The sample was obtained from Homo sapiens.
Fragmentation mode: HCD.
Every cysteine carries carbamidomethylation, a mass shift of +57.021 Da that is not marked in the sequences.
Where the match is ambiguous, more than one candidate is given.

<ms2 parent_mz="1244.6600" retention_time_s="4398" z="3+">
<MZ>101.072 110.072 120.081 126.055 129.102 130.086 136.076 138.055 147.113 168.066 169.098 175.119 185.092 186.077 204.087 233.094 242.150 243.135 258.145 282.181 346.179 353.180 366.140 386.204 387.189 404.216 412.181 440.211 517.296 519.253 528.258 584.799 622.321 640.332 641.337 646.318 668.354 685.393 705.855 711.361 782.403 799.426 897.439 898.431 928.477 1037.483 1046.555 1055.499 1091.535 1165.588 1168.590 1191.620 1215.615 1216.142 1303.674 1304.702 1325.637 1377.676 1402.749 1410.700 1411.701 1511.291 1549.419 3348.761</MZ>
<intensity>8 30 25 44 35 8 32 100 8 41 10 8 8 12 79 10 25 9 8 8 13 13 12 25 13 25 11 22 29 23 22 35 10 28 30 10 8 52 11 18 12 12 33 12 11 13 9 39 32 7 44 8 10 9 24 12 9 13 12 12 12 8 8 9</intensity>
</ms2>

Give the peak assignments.
y6 685.393
b13 1168.590
b12 1055.499
y1-H2O 129.102
b10 897.439
y9 1091.535
Y immonium 136.076
H immonium 110.072
y4 517.296
b7 640.332
y3 404.216
y3-H2O 386.204
int(LQ) 242.150
y11 1303.674
b5 440.211
b8 711.361
b4 353.180
y3-NH3 387.189
b12-H2O 1037.483
b9 782.403
b15 isotope 1411.701
y12 1402.749
b15 1410.700
y7 799.426
y8 928.477
int(ENPA) 412.181
b7-H2O 622.321
int(PA) 169.098
int(LE) 243.135
y18-H2O++ 1046.555
int(PS) 185.092
y1 147.113
y1-NH3 130.086
y2-H2O 258.145
y6-NH3 668.354
y27++ 1511.291
int(PAL) 282.181
Q immonium 101.072
b23++ 1165.588

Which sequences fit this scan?
PPSASTVAADSAILEVLQSNIQHVLVYENPALQEK
Assignment confidence: confident

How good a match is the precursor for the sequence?
The error is +4.4 ppm relative to the theoretical m/z of 1244.6545.

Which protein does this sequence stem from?
Peptide-N(4)-(N-acetyl-beta-glucosaminyl)asparagine amidase (NGLY1, Q96IV0), residues 159 to 193.